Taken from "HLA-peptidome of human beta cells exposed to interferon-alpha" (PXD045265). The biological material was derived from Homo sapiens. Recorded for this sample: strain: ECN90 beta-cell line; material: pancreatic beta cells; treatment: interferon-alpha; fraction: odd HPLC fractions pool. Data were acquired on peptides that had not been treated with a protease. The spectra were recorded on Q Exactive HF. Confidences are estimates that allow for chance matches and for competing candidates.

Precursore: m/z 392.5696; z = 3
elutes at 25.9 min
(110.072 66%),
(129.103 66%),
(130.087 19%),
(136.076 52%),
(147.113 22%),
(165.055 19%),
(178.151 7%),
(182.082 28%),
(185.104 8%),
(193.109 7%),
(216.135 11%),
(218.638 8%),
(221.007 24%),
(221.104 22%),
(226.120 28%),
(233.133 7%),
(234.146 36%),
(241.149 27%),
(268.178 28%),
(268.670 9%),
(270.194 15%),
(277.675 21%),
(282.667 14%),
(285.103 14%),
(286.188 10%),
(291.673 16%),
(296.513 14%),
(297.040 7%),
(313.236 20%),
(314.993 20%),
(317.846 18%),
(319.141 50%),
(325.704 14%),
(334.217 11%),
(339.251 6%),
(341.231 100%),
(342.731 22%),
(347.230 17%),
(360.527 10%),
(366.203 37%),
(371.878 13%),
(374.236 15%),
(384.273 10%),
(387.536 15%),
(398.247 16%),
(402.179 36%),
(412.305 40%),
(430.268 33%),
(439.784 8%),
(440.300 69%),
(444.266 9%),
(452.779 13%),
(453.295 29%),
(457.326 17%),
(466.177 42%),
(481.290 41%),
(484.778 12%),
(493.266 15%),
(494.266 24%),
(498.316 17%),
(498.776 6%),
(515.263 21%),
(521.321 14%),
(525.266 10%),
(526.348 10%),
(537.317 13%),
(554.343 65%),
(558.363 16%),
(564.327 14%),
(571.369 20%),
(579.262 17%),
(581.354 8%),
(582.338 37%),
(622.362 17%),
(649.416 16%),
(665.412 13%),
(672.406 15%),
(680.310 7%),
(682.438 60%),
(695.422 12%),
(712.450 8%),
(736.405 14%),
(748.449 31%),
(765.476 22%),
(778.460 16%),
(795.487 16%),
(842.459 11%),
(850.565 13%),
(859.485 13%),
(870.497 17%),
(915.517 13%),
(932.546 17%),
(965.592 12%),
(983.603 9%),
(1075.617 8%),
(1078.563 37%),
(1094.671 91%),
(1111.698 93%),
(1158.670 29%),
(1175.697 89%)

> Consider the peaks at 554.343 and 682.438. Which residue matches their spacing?
The peaks are 128.095 apart, matching lysine (K) with residue mass 128.095.

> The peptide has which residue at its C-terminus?
The residue is lysine (K).

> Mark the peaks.
y1 +K at 147.113 | y2 +S at 234.146 | y3 +I at 347.230 | y4 +M(+15.99) at 494.266 | y5 +K at 622.362 | y6 +N at 736.405 | b2 +RL at 270.194 | b3 +A at 341.231 | b4 +V at 440.300 | b5 +N at 554.343 | b5^2 at 277.675 | b6 +K at 682.438 | y1-H2O at 129.103 | y1-NH3 at 130.087 | y2-H2O at 216.135 | y4-CH4SO at 430.268 | y5-CH4SO at 558.363 | y6-CH4SO at 672.406 | b5-NH3 at 537.317 | b5-H2O^2 at 268.670 | b6-NH3 at 665.412 | b7-CH4SO at 765.476 | b9-CH4SO at 965.592 | a3 at 313.236 | a4 at 412.305 | a5 at 526.348 | precursor at 1175.697

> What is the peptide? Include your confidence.
RLAVNKM(+15.99)ISK (firm, 99%)
Probably mixed in: KRVNTLM(+15.99)HY (3+, m/z 393.21): y1 at 182.082 | y2 at 319.141 | b3 at 384.273 | y3 at 466.177 | b4 at 498.316 | y4 at 579.262 | y5 at 680.310 | b6 at 712.450 | b7 at 859.485